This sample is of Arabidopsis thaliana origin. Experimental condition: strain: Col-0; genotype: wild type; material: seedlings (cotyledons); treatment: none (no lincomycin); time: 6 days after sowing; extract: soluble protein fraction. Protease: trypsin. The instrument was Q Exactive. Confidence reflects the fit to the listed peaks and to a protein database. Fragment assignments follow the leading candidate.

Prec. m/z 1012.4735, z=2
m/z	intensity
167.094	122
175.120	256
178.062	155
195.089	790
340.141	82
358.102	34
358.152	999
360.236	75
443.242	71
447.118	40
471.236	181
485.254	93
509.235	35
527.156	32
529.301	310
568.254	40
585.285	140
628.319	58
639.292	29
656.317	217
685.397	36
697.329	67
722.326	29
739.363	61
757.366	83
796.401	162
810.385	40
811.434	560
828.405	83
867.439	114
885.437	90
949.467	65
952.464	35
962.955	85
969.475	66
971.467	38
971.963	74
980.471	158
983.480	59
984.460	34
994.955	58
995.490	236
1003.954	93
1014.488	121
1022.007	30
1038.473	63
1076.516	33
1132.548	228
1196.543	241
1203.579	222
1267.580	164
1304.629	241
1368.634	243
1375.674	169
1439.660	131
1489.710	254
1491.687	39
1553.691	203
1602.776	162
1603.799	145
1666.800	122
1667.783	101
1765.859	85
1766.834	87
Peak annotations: 175.12 -> y1 +R; 360.24 -> y2 +K[Carbamidomethyl]; 1038.47 -> y7; 1196.54 -> y9 +GT; 1267.58 -> y10 +A; 1368.63 -> y11 +T; 1439.66 -> y12 +A; 1553.69 -> y13 +N; 1666.80 -> y14 +L; 195.09 -> b2 +GH; 358.15 -> b3 +Y; 471.24 -> b4 +L; 585.29 -> b5 +N; 656.32 -> b6 +A; 757.37 -> b7 +T; 828.41 -> b8 +A; 885.44 -> b9 +G; 685.40 -> y5-CH4SO; 1132.55 -> y9-CH4SO; 1203.58 -> y10-CH4SO; 1304.63 -> y11-CH4SO; 1375.67 -> y12-CH4SO; 1489.71 -> y13-CH4SO; 1765.86 -> y15-CH4SO; 340.14 -> b3-H2O; 568.25 -> b5-NH3; 639.29 -> b6-NH3; 739.36 -> b7-H2O; 810.39 -> b8-H2O; 167.09 -> a2; 443.24 -> a4; 628.32 -> a6; 980.47 -> prec-CH4SO++; 1003.95 -> prec-NH3++
Sequence: GHYLNATAGTC[Carbamidomethyl]EEM[Oxidation]IK[Carbamidomethyl]R (weak); GHYLNATAGTC[Carbamidomethyl]EEM[Oxidation]LK[Carbamidomethyl]R (weak)
Mass alone cannot separate the I and L versions.
Measured neutral mass: 2022.932 Da